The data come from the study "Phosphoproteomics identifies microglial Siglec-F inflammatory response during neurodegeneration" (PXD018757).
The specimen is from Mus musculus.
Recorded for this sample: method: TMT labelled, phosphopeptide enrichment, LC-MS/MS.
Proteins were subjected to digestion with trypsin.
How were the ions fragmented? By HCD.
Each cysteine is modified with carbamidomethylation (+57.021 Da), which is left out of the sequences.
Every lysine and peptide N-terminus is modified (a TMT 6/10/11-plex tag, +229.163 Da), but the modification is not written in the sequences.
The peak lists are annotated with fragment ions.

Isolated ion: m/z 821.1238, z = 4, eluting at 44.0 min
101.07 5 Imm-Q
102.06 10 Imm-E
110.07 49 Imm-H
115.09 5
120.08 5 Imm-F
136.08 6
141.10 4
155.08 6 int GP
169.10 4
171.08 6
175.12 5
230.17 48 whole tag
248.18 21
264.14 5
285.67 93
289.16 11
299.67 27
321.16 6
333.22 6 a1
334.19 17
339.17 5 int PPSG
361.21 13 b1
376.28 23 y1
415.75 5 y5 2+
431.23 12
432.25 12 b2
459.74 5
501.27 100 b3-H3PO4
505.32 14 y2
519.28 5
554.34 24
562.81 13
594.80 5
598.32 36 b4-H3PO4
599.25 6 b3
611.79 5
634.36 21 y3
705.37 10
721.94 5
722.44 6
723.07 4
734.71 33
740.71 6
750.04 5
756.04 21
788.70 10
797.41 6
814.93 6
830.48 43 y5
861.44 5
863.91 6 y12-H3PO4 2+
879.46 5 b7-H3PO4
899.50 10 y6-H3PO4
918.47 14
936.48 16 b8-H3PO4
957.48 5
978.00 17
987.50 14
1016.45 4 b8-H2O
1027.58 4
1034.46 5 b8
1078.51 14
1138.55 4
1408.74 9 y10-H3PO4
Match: MAS(+79.97)PPPSGPPSAAHT(+79.97)PFHQS(+79.97)PVEEK
Confidence in the match: fairly confident, 95%
Modifications: phosphorylation on S3, phosphorylation on T15 and phosphorylation on S20 | Formula: C130[13C]8H214N33[15N]2O49P3S | Explained intensity: 50% | Cleavages seen: 8 of 24 | Source protein: Microtubule-associated protein 1A (Map1a, Q9QYR6) | Observed mass: 3280.466 Da | Residues the ladder does not order: P4-G8, P9-S20, P21-V22